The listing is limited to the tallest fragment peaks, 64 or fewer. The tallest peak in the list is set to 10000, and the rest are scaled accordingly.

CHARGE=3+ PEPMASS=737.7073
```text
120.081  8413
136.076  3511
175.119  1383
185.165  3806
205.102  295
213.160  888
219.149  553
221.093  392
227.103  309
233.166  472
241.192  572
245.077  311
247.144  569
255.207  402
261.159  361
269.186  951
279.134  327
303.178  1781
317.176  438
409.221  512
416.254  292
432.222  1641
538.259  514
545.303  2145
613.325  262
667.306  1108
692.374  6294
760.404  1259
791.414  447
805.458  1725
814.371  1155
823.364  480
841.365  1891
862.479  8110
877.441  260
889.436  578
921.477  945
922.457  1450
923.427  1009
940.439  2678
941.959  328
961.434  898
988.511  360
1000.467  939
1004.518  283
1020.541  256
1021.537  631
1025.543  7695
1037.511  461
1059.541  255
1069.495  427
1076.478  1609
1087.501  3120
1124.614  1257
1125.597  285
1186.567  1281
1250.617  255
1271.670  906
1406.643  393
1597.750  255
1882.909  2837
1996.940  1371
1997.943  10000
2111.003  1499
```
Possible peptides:
* QGLSGPEDGVFVYGIFLEGAR	high, 99%
Modified residues: none
Calculated mass: 2210.1008 Da
Mass error: -0.3 ppm
Share of listed intensity explained: 60%
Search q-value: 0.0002
Protein: Dynein axonemal heavy chain 7 (Dhc36C, A0A6H2EJG3)
Organism: Drosophila melanogaster
Neutral mass: 2210.100 Da
Order taken from the database: Q1-G9, G19-A20
Ions assigned: imm(F) 120.08, imm(Y) 136.08, y1 175.12, int. VF-CO 219.15, int. YG 221.09, int. PE 227.10, int. IF-CO 233.17, int. ED 245.08, int. VF 247.14, int. IF 261.16, y3 303.18, y4 432.22, y5 545.30, y6 692.37, y7 805.46, b9-H2O 823.36, b9 841.37, y8 862.48, b10 940.44, y19-H2O^2 1004.52, y9 1025.54, b11-H2O 1069.50, b11 1087.50, y10 1124.61, b12 1186.57, y11 1271.67, b14 1406.64
Apparently also in the isolation window: VIDERPPNVIDFFEEFSR, charge 3, m/z 737.03; its peaks: b2 213.16, y3 409.22, y4 538.26, y5 667.31, y6 814.37, b8 921.48, y16 1996.94

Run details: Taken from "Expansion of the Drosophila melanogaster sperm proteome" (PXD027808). Source organism: Drosophila melanogaster. Recorded for this sample: strain: w1118; material: sperm from seminal vesicles; time: 7 days old; medium: cornmeal medium. The protease used was trypsin. Run on Q Exactive.